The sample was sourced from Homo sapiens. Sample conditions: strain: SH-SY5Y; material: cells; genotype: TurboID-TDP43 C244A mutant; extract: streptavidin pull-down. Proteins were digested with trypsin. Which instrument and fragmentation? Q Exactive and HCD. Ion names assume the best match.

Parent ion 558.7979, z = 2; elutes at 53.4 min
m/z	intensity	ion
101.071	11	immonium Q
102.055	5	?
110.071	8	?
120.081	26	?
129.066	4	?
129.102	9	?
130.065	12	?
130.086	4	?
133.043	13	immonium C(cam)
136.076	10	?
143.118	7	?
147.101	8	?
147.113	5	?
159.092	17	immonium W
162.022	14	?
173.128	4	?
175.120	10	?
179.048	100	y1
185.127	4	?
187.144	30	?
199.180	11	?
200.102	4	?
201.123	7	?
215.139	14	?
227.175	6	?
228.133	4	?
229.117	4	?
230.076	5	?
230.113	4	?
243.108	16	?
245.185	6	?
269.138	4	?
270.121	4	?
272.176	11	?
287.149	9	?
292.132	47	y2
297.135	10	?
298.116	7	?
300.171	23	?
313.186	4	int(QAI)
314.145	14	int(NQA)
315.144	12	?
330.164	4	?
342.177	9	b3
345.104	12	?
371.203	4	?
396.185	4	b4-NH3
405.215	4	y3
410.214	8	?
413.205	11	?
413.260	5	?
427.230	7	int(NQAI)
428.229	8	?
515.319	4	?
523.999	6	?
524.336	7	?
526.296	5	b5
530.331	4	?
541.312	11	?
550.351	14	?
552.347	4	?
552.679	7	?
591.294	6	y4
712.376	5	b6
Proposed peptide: VNQAIWLLC[+57.0215] (prob. 0.99)
Chemical formula: C51H81N13O13S
Theoretical neutral mass: 1115.5798 Da
Error: +1.3 ppm
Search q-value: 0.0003
Protein match: Small ribosomal subunit protein uS7 (RPS5, P46782)
Protein positions: 147-155
Protein's organism: Homo sapiens